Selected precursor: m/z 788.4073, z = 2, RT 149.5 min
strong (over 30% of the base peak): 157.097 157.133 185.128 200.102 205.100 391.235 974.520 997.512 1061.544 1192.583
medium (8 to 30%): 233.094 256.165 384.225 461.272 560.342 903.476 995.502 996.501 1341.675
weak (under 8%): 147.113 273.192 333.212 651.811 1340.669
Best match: ALAQMSADDIVQSVK (prob. 0.99)
Formula: C66H114N18O24S; Calculated monoisotopic mass: 1574.7974 Da; Precursor error: +1.7 ppm; Intensity explained: 66%; Cleavages seen: 10 of 14; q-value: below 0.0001; Species: Pseudomonas putida; Observed mass: 1574.800 Da; Order taken from the database: A1-L2, D8-I10, S13-V14
Peak labels: y1+ at 147.11 | a2+ at 157.13 | b2+ at 185.13 | internal-AQ at 200.10 | b3+ at 256.17 | y3+ at 333.21 | b4+ at 384.23 | y4+ at 461.27 | y5+ at 560.34 | y12-H2O++ at 651.81 | y8+ at 903.48 | y9+ at 974.52 | y10+ at 1061.54 | y11+ at 1192.58

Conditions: The sample derives from Pseudomonas putida KT2440. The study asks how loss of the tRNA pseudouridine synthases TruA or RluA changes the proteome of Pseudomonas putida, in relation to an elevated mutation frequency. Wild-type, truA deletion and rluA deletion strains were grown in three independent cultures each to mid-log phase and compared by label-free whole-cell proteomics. Sample conditions: strain: PaW85 (KT2440 isogenic); material: whole cells; genotype: wild type; medium: M9 glucose + casamino acids; time: mid-log phase. Protein digestion was performed with trypsin. Instrument | LTQ Orbitrap XL.